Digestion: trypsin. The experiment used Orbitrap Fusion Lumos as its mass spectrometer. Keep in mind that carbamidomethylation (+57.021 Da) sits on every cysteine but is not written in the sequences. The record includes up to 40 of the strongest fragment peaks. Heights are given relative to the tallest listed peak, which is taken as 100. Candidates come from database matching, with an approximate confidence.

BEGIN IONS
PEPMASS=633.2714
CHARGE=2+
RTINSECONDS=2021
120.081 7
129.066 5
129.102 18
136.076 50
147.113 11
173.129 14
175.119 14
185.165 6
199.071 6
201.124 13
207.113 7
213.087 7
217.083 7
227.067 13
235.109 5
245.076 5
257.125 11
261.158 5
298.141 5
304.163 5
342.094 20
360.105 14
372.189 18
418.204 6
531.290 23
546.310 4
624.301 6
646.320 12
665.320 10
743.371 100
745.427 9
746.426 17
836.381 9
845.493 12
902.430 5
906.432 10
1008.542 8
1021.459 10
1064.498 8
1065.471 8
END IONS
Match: EDDYPDLNER - 0.99
Explained intensity: 60% | Cleavages seen: 8 of 9 | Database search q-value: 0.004 | Order taken from the database: E1-D2
Fragment assignments: 136.076 (immonium Y), 175.119 (y1), 213.087 (int(PD)), 217.083 (a2), 227.067 (b2-H2O), 245.076 (b2), 304.163 (y2), 342.094 (b3-H2O), 360.105 (b3), 372.189 (y6++), 418.204 (y3), 531.290 (y4), 646.320 (y5), 743.371 (y6), 906.432 (y7), 1021.459 (y8)